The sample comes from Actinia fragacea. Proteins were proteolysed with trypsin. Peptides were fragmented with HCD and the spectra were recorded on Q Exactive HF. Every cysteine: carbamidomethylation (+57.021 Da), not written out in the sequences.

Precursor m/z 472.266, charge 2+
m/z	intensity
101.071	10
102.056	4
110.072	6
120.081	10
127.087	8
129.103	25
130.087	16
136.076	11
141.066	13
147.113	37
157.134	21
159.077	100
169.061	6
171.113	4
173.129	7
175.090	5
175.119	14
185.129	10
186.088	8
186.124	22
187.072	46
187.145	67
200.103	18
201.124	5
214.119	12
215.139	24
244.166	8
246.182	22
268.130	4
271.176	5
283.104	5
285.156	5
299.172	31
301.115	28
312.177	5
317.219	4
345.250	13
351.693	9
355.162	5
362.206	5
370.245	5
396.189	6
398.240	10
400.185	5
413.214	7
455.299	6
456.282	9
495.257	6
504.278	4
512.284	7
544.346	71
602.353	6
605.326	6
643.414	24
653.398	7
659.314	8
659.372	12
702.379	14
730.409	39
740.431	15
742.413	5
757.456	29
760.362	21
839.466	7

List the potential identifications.
DANVAQVVK
Certainty: very high, 99%

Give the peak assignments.
147.113 [y1]; 246.182 [y2]; 345.250 [y3]; 544.346 [y5]; 643.414 [y6]; 757.456 [y7]; 187.072 [b2]; 301.115 [b3]; 400.185 [b4]; 129.103 [y1-H2O]; 130.087 [y1-NH3]; 455.299 [y4-H2O]; 456.282 [y4-NH3]; 740.431 [y7-NH3]; 169.061 [b2-H2O]; 283.104 [b3-H2O]; 159.077 [a2]; 171.113 [internal VA]; 186.088 [internal AN]; 186.124 [internal NV-CO]; 200.103 [internal AQ]; 214.119 [internal NV]; 285.156 [internal ANV]; 299.172 [internal VAQ]; 398.240 [internal VAQV]; 413.214 [internal NVAQ]; 101.071 [Q immonium]